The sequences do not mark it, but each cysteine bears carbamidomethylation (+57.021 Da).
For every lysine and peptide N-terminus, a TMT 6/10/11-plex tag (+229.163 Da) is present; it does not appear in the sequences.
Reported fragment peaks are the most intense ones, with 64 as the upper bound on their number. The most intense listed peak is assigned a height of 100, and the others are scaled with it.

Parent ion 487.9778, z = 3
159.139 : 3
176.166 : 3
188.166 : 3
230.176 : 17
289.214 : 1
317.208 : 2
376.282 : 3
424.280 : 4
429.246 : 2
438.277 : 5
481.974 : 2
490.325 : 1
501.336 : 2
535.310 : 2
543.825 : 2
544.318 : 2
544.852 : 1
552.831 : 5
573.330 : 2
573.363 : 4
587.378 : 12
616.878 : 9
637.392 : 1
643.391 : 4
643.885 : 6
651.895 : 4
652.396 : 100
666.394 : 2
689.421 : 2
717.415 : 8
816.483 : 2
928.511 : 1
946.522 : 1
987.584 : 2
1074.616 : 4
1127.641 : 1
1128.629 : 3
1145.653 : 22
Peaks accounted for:
m/z 376.28: y1 +K
m/z 490.33: y2 +N
m/z 587.38: y3 +P
m/z 501.34: y5²⁺ +GK
m/z 544.85: y6²⁺ +S
m/z 573.36: y7²⁺ +G
m/z 317.21: b1 +S
m/z 438.28: b5²⁺
m/z 543.83: b7²⁺ +PN
m/z 535.31: b7-NH3²⁺
m/z 289.21: a1
m/z 481.97: precursor-H2O³⁺
Rank 1: SGSGKPNK
Assignment confidence: highly likely
Mods: only the fixed ones
Matched intensity: 15%
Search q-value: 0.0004
Residues the ladder does not order: G4-K5

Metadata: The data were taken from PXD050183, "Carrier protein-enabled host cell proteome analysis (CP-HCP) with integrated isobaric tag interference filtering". Species of origin: Escherichia coli. Recorded for this sample: strain: DH5-alpha; material: cell lysate digest; medium: LB broth. Proteolytic enzyme: trypsin. Precursors were fragmented using HCD; instrument: Orbitrap Fusion.